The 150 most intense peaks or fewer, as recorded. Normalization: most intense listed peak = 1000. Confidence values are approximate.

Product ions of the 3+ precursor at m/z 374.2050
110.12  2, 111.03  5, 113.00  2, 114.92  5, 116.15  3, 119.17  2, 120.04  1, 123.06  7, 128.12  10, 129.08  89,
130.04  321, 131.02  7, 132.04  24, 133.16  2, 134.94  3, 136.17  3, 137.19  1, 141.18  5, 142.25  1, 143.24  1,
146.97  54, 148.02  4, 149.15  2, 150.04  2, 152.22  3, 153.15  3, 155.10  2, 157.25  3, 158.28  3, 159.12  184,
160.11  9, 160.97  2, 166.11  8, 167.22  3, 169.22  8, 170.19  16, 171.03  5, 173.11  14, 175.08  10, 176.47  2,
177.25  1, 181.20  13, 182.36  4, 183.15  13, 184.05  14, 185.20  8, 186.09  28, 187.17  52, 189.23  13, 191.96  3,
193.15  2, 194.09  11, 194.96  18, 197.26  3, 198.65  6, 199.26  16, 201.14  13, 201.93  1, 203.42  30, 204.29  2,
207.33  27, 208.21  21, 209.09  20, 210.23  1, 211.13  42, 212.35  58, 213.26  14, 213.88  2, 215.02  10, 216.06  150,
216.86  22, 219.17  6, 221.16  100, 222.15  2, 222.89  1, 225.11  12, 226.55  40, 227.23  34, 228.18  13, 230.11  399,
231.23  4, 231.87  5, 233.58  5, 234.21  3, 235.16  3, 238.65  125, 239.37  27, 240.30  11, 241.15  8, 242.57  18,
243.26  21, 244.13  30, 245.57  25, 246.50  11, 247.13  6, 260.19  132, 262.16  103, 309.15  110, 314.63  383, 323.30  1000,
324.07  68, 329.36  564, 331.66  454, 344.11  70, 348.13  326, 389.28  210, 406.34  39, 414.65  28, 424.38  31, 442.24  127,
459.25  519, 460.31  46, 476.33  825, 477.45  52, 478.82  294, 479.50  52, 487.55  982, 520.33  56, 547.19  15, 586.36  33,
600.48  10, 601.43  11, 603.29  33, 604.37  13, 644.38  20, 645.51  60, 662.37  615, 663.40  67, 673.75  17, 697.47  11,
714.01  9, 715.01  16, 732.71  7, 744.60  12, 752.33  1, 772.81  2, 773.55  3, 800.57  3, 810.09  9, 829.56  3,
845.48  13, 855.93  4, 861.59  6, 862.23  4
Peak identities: y1-H2O at 129.08 | Imm-W at 159.12 | b4-H2O++ at 221.16 | b4++ or b2 at 230.11 | y4++ at 238.65 | y2-NH3 at 243.26 | y2 at 260.19 | b5++ at 323.30 | y5++ at 331.66 | y3 at 389.28 | b4-NH3 at 442.24 | b4 at 459.25 | b4 iso1 at 460.31 | y4 at 476.33 | y4 iso1 at 477.45 | b8-H2O++ at 478.82 | b8++ at 487.55 | y5-H2O at 644.38 | y5 at 662.37 | y5 iso1 at 663.40
Candidates, best first:
#1 KTTQWSEIK: 0.99
Modified residues: none
Chemical formula: C50H81N13O16
Explained intensity: 64%
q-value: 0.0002
Species: Bacillus subtilis
Measured neutral mass: 1119.593 Da
Order not shown by the fragments: K1-Q4

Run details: The sample was sourced from Bacillus subtilis subsp. subtilis str. 168. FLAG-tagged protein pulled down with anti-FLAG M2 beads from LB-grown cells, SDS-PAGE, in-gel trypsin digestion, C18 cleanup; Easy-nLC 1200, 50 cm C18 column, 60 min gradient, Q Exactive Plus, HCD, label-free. Digestion: trypsin. The peptides were measured on Q Exactive Plus. Expect fragment mass errors of up to 0.5 m/z.